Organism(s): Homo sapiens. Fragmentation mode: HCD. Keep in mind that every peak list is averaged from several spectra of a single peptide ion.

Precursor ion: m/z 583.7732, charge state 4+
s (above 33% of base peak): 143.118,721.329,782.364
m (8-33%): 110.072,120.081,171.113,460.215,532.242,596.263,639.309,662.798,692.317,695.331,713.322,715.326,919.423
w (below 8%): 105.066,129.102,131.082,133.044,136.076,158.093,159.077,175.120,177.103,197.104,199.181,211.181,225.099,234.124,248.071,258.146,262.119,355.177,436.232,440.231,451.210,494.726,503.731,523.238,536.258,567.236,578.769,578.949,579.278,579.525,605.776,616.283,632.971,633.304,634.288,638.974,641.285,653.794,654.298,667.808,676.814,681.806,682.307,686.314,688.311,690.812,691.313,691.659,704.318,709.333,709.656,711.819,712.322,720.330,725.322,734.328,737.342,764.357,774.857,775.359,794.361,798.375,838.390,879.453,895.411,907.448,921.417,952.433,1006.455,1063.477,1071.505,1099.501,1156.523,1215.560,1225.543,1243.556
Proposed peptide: GISC[+57.0215]YRGLTGGFGSHSVC[+57.0215]GGFR
Estimated confidence: 0.99
Next best: nothing close
Modified residues: carbamidomethylation on C4 and carbamidomethylation on C18
Chemical formula: C99H150N32O30S2
Theoretical neutral mass: 2331.0637 Da
Explained intensity: 78%
Backbone bonds with an ion: 17 of 21
Residues the ladder does not order: G1-I2, Y5-R6, G19-F21
Peak annotations: [(175.120, "y_1 +R"), (436.232, "y_4 +GGF"), (596.263, "y_5 +C[+57.0215]"), (695.331, "y_6 +V"), (782.364, "y_7 +S"), (919.423, "y_8 +H"), (460.215, "y_8^2"), (1006.455, "y_9 +S"), (503.731, "y_9^2"), (1063.477, "y_10 +G"), (532.242, "y_10^2"), (605.776, "y_11^2 +F"), (634.288, "y_12^2 +G"), (662.798, "y_13^2 +G"), (713.322, "y_14^2 +T"), (798.375, "y_16^2 +GL"), (638.974, "y_18^3 +YR"), (692.317, "y_19^3 +C[+57.0215]"), (721.329, "y_20^3 +S"), (171.113, "b_2 +GI"), (258.146, "b_3 +S"), (737.342, "b_6 +C[+57.0215]YR"), (794.361, "b_7 +G"), (907.448, "b_8 +L"), (158.093, "y_1-NH3"), (764.357, "y_7-H2O"), (451.210, "y_8-H2O^2"), (494.726, "y_9-H2O^2"), (523.238, "y_10-H2O^2"), (653.794, "y_13-H2O^2"), (704.318, "y_14-H2O^2"), (143.118, "a_2"), (879.453, "a_8"), (579.278, "p-H2O^4"), (131.082, "internal TG-CO"), (159.077, "internal TG"), (197.104, "internal SH-CO"), (225.099, "internal SH"), (248.071, "internal SC[+57.0215]"), (262.119, "internal GGF"), (567.236, "internal SC[+57.0215]YR"), (110.072, "imm. H"), (120.081, "imm. F"), (133.044, "imm. C(cam)"), (136.076, "imm. Y"), (579.525, "p-H2O^4 iso1"), (639.309, "y_18^3 iso1"), (654.298, "y_13-H2O^2 iso1")]